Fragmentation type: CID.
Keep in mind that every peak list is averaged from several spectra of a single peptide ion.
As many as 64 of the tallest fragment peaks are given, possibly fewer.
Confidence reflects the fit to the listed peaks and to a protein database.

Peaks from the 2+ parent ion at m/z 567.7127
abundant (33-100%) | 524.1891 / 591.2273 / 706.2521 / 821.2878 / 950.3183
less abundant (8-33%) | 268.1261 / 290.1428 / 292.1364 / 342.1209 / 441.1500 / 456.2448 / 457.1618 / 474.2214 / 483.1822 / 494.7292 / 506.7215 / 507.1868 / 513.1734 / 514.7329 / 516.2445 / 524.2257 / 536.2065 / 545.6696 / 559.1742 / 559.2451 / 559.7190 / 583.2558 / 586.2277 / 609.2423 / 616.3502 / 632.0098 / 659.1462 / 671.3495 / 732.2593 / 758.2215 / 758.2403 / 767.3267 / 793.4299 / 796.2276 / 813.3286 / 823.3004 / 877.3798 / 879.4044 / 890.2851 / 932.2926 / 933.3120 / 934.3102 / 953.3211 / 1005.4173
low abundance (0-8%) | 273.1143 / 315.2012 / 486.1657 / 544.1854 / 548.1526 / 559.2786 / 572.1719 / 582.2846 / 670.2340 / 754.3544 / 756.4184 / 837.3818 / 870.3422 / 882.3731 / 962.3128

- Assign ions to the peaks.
  290.1428 y(2) | 591.2273 y(5) | 706.2521 y(6) | 821.2878 y(7) | 950.3183 y(8) | 524.1891 y(9)²⁺ | 544.1854 b(5) | 273.1143 y(2)-NH3 | 342.1209 internal PED

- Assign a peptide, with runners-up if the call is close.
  {"SPEDDGEDDR": "99%"}

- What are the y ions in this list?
  y2, y5, y6, y7, y8 and y9.